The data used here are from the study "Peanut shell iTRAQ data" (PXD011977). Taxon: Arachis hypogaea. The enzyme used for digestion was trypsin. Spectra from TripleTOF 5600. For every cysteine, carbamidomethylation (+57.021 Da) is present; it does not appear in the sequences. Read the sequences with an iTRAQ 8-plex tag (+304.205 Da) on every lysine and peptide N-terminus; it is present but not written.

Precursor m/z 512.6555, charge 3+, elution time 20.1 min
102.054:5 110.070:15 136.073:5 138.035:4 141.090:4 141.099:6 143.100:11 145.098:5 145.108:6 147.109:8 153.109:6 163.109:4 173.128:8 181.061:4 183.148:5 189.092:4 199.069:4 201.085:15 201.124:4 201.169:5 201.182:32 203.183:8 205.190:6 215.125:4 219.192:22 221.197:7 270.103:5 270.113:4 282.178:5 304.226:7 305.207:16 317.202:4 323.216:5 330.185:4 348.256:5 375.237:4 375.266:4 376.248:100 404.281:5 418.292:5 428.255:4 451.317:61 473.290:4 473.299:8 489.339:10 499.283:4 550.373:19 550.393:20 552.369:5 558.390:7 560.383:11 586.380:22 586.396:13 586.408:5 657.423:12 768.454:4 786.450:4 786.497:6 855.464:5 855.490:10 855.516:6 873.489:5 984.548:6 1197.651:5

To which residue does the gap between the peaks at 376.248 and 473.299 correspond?
The observed gap, 97.051, agrees with the residue mass of proline (P), 97.053.

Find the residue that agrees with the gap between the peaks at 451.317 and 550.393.
A difference of 99.076 is observed; it matches valine (V), residue mass 99.068.

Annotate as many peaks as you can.
y1 +K 451.317; y2 +V 550.393; b1 +A 376.248; b2 +P 473.299; b3 +I 586.380; b4 +A 657.423; b6 +ES 873.489; b5-H2O 768.454; b6-H2O 855.490; a1 348.256; a3 558.390; int(PIA) 282.178; immonium E 102.054

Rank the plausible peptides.
APIAESLVK
How sure: confident, 99%